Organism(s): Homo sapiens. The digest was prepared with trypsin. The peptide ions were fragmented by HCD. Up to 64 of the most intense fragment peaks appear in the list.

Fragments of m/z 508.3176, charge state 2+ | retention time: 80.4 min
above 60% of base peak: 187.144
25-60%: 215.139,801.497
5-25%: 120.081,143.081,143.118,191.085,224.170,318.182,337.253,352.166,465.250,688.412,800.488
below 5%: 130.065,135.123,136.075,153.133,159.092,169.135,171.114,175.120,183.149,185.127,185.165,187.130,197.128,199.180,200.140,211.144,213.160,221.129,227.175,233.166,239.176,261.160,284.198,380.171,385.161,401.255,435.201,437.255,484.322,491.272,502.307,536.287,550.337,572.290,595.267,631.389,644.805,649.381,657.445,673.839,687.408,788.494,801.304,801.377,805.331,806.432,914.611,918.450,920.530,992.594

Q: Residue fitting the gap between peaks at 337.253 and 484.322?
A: Gap 147.069: phenylalanine (F), residue mass 147.068.

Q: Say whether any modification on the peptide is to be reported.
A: Yes, modified as follows: a heavy SILAC label on K9.

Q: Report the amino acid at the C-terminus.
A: Lysine, i.e. K.

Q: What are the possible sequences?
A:
1. TLLGFFLAK(+6) | 99%

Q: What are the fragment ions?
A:
120.081,immonium F
135.123,y1-H2O
143.118,int LG-CO
153.133,y1
171.114,int LG
185.127,int LA
187.144,a2
197.128,b2-H2O
199.180,int LL-CO
215.139,b2
224.170,y2
227.175,int LL
233.166,int FL-CO
261.160,int FL
284.198,int LLG
318.182,int LGF
337.253,y3
352.166,int GFF
401.255,y7^2
465.250,int LGFF
484.322,y4
631.389,y5
688.412,y6
801.497,y7

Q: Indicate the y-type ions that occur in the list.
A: y1, y2, y3, y4, y5, y6 and y7.

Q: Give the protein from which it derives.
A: DNA polymerase alpha catalytic subunit (POLA1, P09884), residues 617 to 625.